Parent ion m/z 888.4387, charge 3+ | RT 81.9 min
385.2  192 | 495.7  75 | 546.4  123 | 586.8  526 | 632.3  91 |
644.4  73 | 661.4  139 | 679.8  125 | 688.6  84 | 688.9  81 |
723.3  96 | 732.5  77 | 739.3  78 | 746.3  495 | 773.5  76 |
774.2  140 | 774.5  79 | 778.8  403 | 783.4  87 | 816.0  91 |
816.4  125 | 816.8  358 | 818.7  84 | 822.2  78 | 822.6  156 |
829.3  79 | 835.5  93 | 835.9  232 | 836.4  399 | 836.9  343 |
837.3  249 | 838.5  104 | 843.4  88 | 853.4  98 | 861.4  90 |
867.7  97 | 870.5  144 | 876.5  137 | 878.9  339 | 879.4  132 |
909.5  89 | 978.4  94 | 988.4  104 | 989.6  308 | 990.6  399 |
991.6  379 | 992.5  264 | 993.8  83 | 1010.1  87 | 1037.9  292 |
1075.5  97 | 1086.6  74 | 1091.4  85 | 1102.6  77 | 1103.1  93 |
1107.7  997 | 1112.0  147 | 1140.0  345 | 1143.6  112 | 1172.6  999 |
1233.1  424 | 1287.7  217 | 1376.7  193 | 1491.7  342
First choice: VVGEPTRPAAEPTADPSVDIDELER (confidence 99%)
Modified residues: none
Elemental formula: C113H183N31O43
Calculated monoisotopic mass: 2662.3086 Da
Mass error: -5.4 ppm
Cleavages seen: 15 of 24
From protein: Phospholipid/glycerol acyltransferase domain-containing protein (AB1Y20_004392, A0AB34IWI8)
Protein positions: 589-613
Precursor neutral mass: 2662.294 Da
Fragment annotation: 385.2 (b4); 546.4 (y4); 586.8 (y10^2); 661.4 (y5); 679.8 (y12^2 or b14-18^2); 688.9 (b14^2); 739.3 (b7); 746.3 (b15^2); 774.2 (y6); 778.8 (y14^2); 822.6 (y23^3); 836.4 (b8); 843.4 (y15^2); 878.9 (y16^2); 978.4 (b10); 988.4 (y8); 1075.5 (y9); 1091.4 (y20^2); 1107.7 (b11); 1140.0 (y21^2); 1172.6 (y10); 1233.1 (y23^2); 1287.7 (y11 or b13-18); 1376.7 (b14); 1491.7 (b15)

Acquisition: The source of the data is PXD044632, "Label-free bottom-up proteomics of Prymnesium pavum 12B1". Sample from Prymnesium parvum. Sample details: strain: 12B1; material: lyophilized cell pellet; extract: tryptic peptides (urea/SDS lysate). The digest was prepared with trypsin. Spectra from Orbitrap Fusion, fragmentation method CID. Fragment tolerance: 0.5 m/z.